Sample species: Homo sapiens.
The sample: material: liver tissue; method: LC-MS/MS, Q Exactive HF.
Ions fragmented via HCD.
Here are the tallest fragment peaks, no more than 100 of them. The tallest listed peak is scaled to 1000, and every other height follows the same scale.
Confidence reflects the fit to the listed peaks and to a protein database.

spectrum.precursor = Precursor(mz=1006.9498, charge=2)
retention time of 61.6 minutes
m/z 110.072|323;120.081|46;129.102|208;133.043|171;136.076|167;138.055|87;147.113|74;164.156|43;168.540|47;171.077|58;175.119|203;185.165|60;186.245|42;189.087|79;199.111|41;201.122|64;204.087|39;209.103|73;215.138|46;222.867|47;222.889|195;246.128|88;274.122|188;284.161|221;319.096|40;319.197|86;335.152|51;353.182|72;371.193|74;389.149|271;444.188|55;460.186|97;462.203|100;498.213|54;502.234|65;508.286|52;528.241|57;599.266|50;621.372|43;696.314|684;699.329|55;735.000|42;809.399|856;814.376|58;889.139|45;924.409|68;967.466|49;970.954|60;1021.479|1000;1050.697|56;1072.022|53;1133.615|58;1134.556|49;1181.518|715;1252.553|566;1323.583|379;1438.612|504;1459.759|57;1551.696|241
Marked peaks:
mz,ion
175.12,y1+ +R
335.15,y2+ +C(+57.02)
498.21,y3+ +Y
599.27,y4+ +T
696.31,y5+ +P
809.40,y6+ +L
1021.48,y8+ +PD
1181.52,y9+ +C(+57.02)
1252.55,y10+ +A
1323.58,y11+ +A
1438.61,y12+ +D
1551.70,y13+ +L
189.09,b2+ +ST
462.20,b4+ +LC(+57.02)
502.23,y8-H2O++
171.08,b2-H2O+
284.16,b3-H2O+
444.19,b4-H2O+
814.38,b8-H2O+
215.14,int TL
246.13,int LC(+57.02)-CO
274.12,int LC(+57.02)
371.19,int LDAA
389.15,int C(+57.02)LD
460.19,int C(+57.02)LDA
133.04,immonium C(cam)
136.08,immonium Y
Peptide candidates:
* STLC(+57.02)LDAAC(+57.02)PDLPTYC(+57.02)R, secure, 99%
Mods: carbamidomethylation on C4, carbamidomethylation on C9 and carbamidomethylation on C16
Calculated monoisotopic mass: 2011.8802 Da
Precursor error: +2.4 ppm
Intensity explained: 75%
Bond coverage: 13 of 16
Protein: Nicotinamide N-methyltransferase (NNMT, P40261)
Position in protein: 162-178
Precursor neutral mass: 2011.885 Da